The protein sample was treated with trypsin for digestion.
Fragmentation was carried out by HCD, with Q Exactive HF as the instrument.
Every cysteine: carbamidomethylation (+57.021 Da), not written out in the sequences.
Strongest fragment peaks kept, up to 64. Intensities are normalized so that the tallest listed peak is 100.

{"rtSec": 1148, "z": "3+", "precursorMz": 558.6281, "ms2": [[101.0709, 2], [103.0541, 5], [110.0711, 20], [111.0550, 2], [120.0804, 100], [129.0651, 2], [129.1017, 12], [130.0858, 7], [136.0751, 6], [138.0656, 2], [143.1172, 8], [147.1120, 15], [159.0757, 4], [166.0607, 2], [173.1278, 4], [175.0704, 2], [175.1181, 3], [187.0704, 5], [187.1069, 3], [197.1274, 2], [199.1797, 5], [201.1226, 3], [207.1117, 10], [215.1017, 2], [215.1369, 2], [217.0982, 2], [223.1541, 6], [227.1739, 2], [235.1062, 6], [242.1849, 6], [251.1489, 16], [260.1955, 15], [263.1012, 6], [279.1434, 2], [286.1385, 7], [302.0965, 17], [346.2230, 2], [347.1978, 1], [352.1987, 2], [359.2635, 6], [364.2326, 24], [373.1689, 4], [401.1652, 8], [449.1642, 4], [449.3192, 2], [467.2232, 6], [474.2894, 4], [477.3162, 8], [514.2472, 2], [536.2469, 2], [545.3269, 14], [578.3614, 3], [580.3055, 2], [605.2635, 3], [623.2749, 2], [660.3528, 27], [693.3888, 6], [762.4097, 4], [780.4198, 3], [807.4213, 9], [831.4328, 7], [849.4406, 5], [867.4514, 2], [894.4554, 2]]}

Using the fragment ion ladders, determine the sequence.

Neutral precursor mass: 1672.862 Da, from m/z 558.6281 at charge 3+.

y ions: C-terminus first, starting mass water plus a proton (19.018):
y1 147.1120: +128.0942 = K
y2 260.1955: +113.0835 = L/I
y3 359.2635: +99.0680 = V
y4 474.2894: +115.0259 = D
y5 545.3269: +71.0375 = A
y6 660.3528: +115.0259 = D
y7 807.4213: +147.0685 = F
y8 894.4554: +87.0341 = S
From the final y ion to the full peptide (MH+): 779.41 = residues not identified by this step

Stepping through the b ions from the N-terminus, beginning from a proton (1.007):
b2 227.1739: +226.1666 = a mass that would fit L/I + L/I
b3 364.2326: +137.0587 = H
b4 477.3162: +113.0836 = L/I
b5 578.3614: +101.0452 = T
b6 693.3888: +115.0274 = D
b7 780.4198: +87.0310 = S
b8 867.4514: +87.0316 = S

What the steps support is [226.1666 Da]HLTDSSFDADVLK; they leave the rest open. L is written for L/I.

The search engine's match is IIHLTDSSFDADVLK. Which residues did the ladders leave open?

II accounts for the 226.1666 gap (calc. 226.168).
The peptide's calculated mass is 1672.867 Da.

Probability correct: 0.99
Peak labels: {"110.07": "imm(H)", "120.08": "imm(F)", "129.10": "y1-H2O", "130.09": "y1-NH3", "147.11": "y1", "159.08": "int DA-CO", "175.07": "int SS", "187.07": "int DA", "187.11": "int DV-CO", "197.13": "int LT-H2O", "199.18": "a2", "207.11": "int SF-CO", "215.10": "int DV", "215.14": "int LT", "217.10": "int SF-H2O", "223.15": "int IH-CO", "227.17": "b2", "235.11": "int SF", "242.18": "y2-H2O", "251.15": "int IH", "260.20": "y2", "263.10": "int FD", "286.14": "int ADV", "302.10": "int DAD", "346.22": "b3-H2O", "347.20": "b6 2+", "352.20": "int HLT", "359.26": "y3", "364.23": "b3", "401.17": "int DADV", "449.16": "int FDAD", "449.32": "a4", "467.22": "int HLTD", "474.29": "y4", "477.32": "b4", "545.33": "y5", "578.36": "b5", "660.35": "y6", "693.39": "b6", "762.41": "b7-H2O", "780.42": "b7", "807.42": "y7", "849.44": "b8-H2O", "867.45": "b8", "894.46": "y8"}